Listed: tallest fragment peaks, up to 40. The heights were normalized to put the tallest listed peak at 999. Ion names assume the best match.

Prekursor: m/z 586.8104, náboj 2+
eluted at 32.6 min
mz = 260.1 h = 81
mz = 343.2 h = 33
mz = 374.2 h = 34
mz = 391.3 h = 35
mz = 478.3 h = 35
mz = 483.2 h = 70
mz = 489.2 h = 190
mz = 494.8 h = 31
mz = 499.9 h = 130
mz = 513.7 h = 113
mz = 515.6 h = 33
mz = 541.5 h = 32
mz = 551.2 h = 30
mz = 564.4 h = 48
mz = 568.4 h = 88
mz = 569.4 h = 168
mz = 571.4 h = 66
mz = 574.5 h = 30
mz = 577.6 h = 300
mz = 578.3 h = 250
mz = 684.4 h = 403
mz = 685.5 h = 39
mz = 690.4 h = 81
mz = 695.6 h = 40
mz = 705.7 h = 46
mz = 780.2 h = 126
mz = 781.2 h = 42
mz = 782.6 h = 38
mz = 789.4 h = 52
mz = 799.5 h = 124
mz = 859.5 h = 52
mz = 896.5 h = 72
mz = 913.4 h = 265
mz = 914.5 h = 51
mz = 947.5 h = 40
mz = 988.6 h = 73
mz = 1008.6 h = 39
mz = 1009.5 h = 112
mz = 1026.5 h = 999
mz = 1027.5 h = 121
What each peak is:
260.1: y(2)
374.2: y(3)
489.2: y(4)
494.8: y(8)++
513.7: b(9)++
551.2: y(9)++
571.4: b(5)
577.6: precursor-H2O++
684.4: b(6)
685.5: b(6) M+1
799.5: b(7)
859.5: y(7)
896.5: b(8)-NH3
913.4: b(8)
914.5: b(8) M+1
988.6: y(8)
1008.6: b(9)-H2O
1009.5: b(9)-NH3
1026.5: b(9)
1027.5: b(9) M+1
Shortlist:
* ALEKEIDNIQ, probability 99%
Modified residues: none
Intensity explained: 69%
Backbone bonds with an ion: 8 of 9
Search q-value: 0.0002
Residues whose order the peaks leave open: K4-E5

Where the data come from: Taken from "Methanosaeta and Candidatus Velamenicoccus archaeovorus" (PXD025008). The enzyme used for digestion was trypsin. The measurements used LTQ Orbitrap Velos as the mass spectrometer and CID for fragmentation. Low-resolution MS/MS; allow 0.5 m/z on fragment masses.